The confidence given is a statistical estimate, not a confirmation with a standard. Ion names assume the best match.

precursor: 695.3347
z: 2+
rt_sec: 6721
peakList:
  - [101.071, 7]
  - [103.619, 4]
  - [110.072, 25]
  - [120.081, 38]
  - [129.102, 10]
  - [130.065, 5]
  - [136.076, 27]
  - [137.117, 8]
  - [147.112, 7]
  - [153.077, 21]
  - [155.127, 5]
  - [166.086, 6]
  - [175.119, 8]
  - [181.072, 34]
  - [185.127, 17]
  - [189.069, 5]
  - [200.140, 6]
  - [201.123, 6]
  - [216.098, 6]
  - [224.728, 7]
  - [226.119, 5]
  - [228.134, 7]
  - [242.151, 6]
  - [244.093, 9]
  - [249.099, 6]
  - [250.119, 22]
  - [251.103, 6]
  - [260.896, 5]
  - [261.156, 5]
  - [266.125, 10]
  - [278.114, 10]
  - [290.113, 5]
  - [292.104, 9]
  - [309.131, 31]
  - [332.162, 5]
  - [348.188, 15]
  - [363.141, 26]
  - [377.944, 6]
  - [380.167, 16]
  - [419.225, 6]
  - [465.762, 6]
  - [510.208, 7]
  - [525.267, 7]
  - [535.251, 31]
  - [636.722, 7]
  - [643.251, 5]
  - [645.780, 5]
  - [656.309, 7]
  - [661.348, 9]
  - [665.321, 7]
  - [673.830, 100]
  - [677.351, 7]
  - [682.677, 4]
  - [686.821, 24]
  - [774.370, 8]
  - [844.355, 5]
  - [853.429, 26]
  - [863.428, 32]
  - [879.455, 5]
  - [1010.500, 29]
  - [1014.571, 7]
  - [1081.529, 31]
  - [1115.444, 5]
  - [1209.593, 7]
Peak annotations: Imm-Q = 101.07; Imm-H = 110.07; Imm-F = 120.08; y1-18 = 129.10; y1 = 147.11; a1 = 153.08; b1 = 181.07; int(LA) = 185.13; y2 = 261.16; b2-17 = 292.10; b2 = 309.13; y3 = 348.19; b3-17 = 363.14; b3 = 380.17; y4 = 419.23; b4-17 = 510.21; y6 = 661.35; p-17^2+ = 686.82; y8 = 863.43; y9 = 1010.50; y10 = 1081.53; y11 = 1209.59
Plausible peptides:
1. (carb)-HQAFMAELASNK [0.99]
Protein match: Spectrin beta chain, non-erythrocytic 1 (SPTBN1, Q01082)

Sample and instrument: The sample analysed here came from Homo sapiens. Recorded for this sample: material: cells; strain: 143B.TK- and its rho0 derivative (mixed); method: SILAC labelling, Q Exactive; silac mix: rho0 cells versus parental 143B.TK- cells. The protease used was trypsin. Fragmentation technique: HCD.